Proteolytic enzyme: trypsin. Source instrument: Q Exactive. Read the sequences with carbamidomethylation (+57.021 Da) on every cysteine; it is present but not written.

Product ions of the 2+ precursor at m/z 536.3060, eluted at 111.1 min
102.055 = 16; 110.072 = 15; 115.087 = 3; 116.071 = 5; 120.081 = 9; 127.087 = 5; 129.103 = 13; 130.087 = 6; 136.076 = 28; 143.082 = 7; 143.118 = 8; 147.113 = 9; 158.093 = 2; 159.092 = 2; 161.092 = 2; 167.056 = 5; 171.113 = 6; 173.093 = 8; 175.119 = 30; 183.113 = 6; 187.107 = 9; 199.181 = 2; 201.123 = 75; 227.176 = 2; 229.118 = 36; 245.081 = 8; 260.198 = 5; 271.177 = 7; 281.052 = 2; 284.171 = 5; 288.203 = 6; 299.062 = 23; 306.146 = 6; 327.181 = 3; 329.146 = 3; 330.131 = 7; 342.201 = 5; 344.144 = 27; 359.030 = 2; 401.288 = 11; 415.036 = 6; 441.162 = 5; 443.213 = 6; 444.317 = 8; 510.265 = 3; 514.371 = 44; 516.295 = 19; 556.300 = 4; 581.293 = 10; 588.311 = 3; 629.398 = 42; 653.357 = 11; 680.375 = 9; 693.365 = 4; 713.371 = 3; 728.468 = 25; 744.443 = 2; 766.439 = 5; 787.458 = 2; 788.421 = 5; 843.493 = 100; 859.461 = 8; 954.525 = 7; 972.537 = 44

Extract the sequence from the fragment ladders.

Precursor m/z 536.3060, charge 2+, neutral mass 1070.597 Da.

For the y series, read from the C-terminus and start from water plus a proton (19.018):
y1 175.119: +156.101 = R
y2 288.203: +113.084 = L/I
y3 401.288: +113.085 = L/I
y4 514.371: +113.083 = L/I
y5 629.398: +115.027 = D
y6 728.468: +99.070 = V
y7 843.493: +115.025 = D
y8 972.537: +129.044 = E
Last y ion to whole peptide (MH+): 99.07 = V

b series (read from the N-terminus; start 1.007, a proton):
b2 229.118: +228.111 = maybe D + L/I, or E + V, or M + P; order not shown
b3 344.144: +115.026 = D
b4 443.213: +99.069 = V

The matched peptide reads VEDVDLLIR and has a calculated mass of 1070.597 Da. The ladders do not distinguish L from I.

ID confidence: 99%
Peak assignments:
- immonium E, 102.06
- y(1)-NH3, 158.09
- y(1), 175.12
- internal-LL-CO, 199.18
- a(2), 201.12
- internal-LL, 227.18
- b(2), 229.12
- y(2)-NH3, 271.18
- y(2), 288.20
- internal-DVD, 330.13
- internal-DLL, 342.20
- b(3), 344.14
- y(3), 401.29
- b(4), 443.21
- y(4), 514.37
- y(5), 629.40
- y(6), 728.47
- y(7), 843.49
- y(8)-H2O, 954.53
- y(8), 972.54